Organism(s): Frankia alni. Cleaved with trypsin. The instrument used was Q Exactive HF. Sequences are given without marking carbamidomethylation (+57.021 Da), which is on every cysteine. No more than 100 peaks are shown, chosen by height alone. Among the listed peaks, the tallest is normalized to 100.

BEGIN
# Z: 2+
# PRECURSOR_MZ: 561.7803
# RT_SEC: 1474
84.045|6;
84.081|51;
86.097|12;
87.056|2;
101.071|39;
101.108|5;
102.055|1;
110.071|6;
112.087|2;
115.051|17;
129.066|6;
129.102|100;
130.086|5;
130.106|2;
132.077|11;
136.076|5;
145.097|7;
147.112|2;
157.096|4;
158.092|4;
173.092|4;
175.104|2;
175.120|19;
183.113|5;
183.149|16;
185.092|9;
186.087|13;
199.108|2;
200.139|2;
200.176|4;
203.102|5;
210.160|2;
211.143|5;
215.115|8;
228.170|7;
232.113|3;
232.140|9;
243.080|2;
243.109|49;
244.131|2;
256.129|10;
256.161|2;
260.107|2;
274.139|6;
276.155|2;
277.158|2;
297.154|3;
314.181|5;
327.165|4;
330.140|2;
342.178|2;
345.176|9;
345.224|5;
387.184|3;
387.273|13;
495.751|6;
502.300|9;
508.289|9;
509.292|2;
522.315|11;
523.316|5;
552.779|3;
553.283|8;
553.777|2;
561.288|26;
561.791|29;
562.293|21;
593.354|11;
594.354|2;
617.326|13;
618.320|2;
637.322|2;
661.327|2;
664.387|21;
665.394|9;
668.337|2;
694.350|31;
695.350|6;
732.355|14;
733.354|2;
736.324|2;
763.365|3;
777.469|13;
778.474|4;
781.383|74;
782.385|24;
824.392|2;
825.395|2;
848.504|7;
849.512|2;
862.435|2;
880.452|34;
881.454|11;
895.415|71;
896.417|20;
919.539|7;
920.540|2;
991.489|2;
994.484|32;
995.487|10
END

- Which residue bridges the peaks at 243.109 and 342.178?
  The difference is 99.069, which corresponds to valine (V), residue mass 99.068.

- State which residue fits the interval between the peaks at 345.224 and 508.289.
  Subtraction gives 163.065, which matches the residue mass of tyrosine (Y) (163.063).

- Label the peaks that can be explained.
  175.120 y1+ +R
232.140 y2+ +G
345.224 y3+ +L
508.289 y4+ +Y
637.322 y5+ +E
694.350 y6+ +G
781.383 y7+ +S
880.452 y8+ +V
115.051 b2+ +GG
243.109 b3+ +Q
342.178 b4+ +V
158.092 y1-NH3+
763.365 y7-H2O+
862.435 y8-H2O+
991.489 y9-NH3+
495.751 y9-H2O++
87.056 a2+
215.115 a3+
314.181 a4+
552.779 precursor-H2O++
244.131 VSG internal
84.045 immonium E-H2O
86.097 immonium L/I
101.071 immonium Q
102.055 immonium E
112.087 immonium R-NH3
136.076 immonium Y
509.292 y4+ isotope
695.350 y6+ isotope
782.385 y7+ isotope
881.454 y8+ isotope

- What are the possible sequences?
  1. GGQVSGEYLGR: very strong